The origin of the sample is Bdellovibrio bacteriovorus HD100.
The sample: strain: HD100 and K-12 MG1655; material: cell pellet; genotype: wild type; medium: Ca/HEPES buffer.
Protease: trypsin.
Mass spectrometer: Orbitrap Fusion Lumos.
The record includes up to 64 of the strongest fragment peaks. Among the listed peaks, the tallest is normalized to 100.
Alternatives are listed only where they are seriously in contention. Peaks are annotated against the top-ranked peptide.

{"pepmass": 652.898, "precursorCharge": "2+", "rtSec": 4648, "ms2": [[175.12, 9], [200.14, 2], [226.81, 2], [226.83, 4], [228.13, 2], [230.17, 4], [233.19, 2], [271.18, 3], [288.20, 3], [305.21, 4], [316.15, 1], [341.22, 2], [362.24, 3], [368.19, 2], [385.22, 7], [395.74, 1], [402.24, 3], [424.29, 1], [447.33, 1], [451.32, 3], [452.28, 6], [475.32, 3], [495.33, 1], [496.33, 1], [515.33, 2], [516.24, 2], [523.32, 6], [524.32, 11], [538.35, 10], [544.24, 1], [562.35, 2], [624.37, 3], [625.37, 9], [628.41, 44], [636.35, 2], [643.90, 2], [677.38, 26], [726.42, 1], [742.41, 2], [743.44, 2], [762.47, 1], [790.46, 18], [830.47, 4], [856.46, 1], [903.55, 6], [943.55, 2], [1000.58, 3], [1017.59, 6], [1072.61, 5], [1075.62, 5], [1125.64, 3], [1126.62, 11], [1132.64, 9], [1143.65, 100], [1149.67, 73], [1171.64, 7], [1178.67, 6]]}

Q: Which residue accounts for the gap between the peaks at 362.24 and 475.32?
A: The gap is 113.08, which matches leucine or isoleucine (L/I), residue mass 113.08.

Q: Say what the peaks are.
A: 628.41: y5; 677.38: b4; 790.46: b5; 175.12: y1; 385.22: y3-17; 1017.59: b7; 903.55: b6; 830.47: y7; 305.21: whole tag; 288.20: y2; 362.24: b1; 402.24: y3; 475.32: b2; 271.18: y2-17; 515.33: y4; 943.55: y8; 562.35: b3; 643.90: parent-18^2; 743.44: y6; 341.22: internal-LIN; 447.33: a2; 316.15: internal-ISD; 726.42: y6-17; 762.47: a5

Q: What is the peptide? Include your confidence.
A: (tmtpro)-GISDLINIR
Probability: 99%

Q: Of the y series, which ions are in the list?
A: y1, y2, y3, y4, y5, y6, y7 and y8.